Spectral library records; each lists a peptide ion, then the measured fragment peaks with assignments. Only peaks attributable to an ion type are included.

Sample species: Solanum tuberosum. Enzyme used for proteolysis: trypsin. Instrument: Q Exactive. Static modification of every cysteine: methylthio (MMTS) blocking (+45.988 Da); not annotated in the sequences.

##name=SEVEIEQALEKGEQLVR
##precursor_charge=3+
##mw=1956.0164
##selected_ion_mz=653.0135
Peak  mz  I %  assignment
1  217.083  100  b2
2  189.088  68  a2
3  701.392  37  y6
4  229.120  29  int. EV
5  958.531  25  y8
6  756.922  23  y13++
7  829.488  23  y7
8  821.444  23  y14++
9  1071.616  20  y9
10  175.120  18  y1
11  870.978  18  y15++
12  215.140  18  int. EI-CO
13  700.381  16  y12++
14  1142.653  15  y10
15  316.151  14  b3
16  243.134  14  int. EI
17  812.438  11  y14-H2O++
18  627.349  10  y5-NH3
19  635.859  8  y11++
20  515.330  8  y4
21  691.374  8  y12-H2O++
22  445.193  7  b4
23  371.193  7  int. IEQ
Match confidence: 99%

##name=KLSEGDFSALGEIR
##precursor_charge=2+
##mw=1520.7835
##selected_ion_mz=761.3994
Peak  mz  I %  assignment
1  1280.611  100  y12
2  288.202  59  y2
3  892.489  56  y8
4  1064.537  50  y10
5  175.119  36  y1
6  1393.696  33  y13
7  242.185  29  b2
8  745.419  28  y7
9  1193.580  22  y11
10  474.268  19  y4
11  224.174  19  b2-H2O
12  658.383  17  y6
13  120.082  14  imm(F)
14  587.347  14  y5
15  1007.515  13  y9
16  630.309  12  b6
17  752.390  12  p-H2O++
18  271.173  11  y2-NH3
19  1262.600  9  y12-H2O
Match confidence: 99%

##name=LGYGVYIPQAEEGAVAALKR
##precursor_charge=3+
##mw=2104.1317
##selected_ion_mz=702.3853
Peak  mz  I %  assignment
1  136.077  100  imm(Y)
2  670.369  85  y13++
3  226.119  40  int. PQ
4  1339.733  28  y13
5  1114.621  28  y11
6  320.161  27  int. YGV
7  785.499  25  y8
8  914.541  18  y9
9  558.377  17  y5
10  175.120  16  y1
11  297.156  16  int. PQA
12  1043.584  15  y10
13  462.272  15  a5
14  278.116  14  int. GYG
15  221.093  12  int. GY
16  426.199  12  int. PQAE
17  657.439  11  y6
18  377.182  10  int. GYGV
19  391.198  9  b4
20  171.110  9  b2
21  726.915  9  y14++
22  198.124  9  int. PQ-CO
23  487.335  7  y4
24  490.267  7  b5
25  555.240  6  int. PQAEE
26  613.335  6  y12-NH3++
27  193.098  6  int. GY-CO
Match confidence: 99%

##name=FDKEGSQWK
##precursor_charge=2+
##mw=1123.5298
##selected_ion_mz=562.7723
Peak  mz  I %  assignment
1  129.102  100  y1-H2O
2  120.082  76  imm(F)
3  734.346  40  y6
4  605.304  32  y5
5  159.092  28  imm(W)
6  147.113  25  y1
7  333.192  22  y2
8  862.442  16  y7
9  716.334  13  y6-H2O
10  235.108  12  a2
11  244.130  11  int. DK
12  977.467  10  y8
13  431.726  10  y7++
14  520.245  10  b4
15  263.103  8  b2
16  489.238  7  y8++
17  273.120  7  int. GSQ
18  502.229  5  b4-H2O
19  423.212  5  y7-NH3++
20  444.226  5  y3-NH3
21  315.166  5  int. KEG
22  548.282  5  y4
23  402.160  4  int. EGSQ
24  792.351  3  b7
Match confidence: 99%